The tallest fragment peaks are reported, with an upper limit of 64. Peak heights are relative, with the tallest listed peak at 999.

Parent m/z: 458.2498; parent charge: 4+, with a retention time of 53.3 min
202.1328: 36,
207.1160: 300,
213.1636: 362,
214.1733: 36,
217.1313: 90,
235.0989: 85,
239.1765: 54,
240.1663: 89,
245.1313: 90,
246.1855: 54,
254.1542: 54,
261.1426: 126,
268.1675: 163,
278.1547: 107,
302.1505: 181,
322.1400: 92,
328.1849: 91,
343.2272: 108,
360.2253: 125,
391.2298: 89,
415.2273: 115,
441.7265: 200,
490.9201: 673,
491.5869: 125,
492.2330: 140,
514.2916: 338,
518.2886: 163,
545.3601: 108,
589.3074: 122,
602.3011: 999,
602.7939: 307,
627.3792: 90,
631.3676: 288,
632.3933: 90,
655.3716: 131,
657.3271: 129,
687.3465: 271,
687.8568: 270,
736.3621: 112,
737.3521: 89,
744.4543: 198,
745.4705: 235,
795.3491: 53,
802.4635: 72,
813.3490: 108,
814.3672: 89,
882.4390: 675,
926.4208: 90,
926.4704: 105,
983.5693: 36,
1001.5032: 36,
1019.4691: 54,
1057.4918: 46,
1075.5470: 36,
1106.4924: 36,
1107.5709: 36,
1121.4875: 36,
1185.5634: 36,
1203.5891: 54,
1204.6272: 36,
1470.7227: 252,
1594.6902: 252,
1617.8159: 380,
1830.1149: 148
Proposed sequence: VIFPGLPSHPQHELMK, probability 0.99
Molecular formula: C85H132N22O21S
Explained intensity: 50%
Bond coverage: 8 of 15
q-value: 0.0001
Precursor neutral mass: 1828.970 Da
What each peak is: 278.1547 is y2, 391.2298 is y3, 657.3271 is y5, 882.4390 is y7, 441.7265 is y7++, 1203.5891 is y10, 602.3011 is y10++, 687.3465 is y12++, 490.9201 is y13+++, 1617.8159 is y14, 213.1636 is b2, 360.2253 is b3, 627.3792 is b6, 518.2886 is b14+++, 1001.5032 is y8-H2O, 1185.5634 is y10-H2O, 514.2916 is b10-H2O++, 245.1313 is int LM, 302.1505 is int FPG, 589.3074 is int PGLPSH

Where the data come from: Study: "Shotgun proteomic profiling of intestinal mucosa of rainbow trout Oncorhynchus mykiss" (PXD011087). Material from Oncorhynchus mykiss was analysed. Conditions of this sample: material: posterior intestinal mucosa; treatment: Yersinia ruckeri biotype 1 (CSF007-82) bath exposure; time: 3 days post exposure; extract: FASP tryptic digest. Digestion: trypsin. Which instrument? TripleTOF 5600.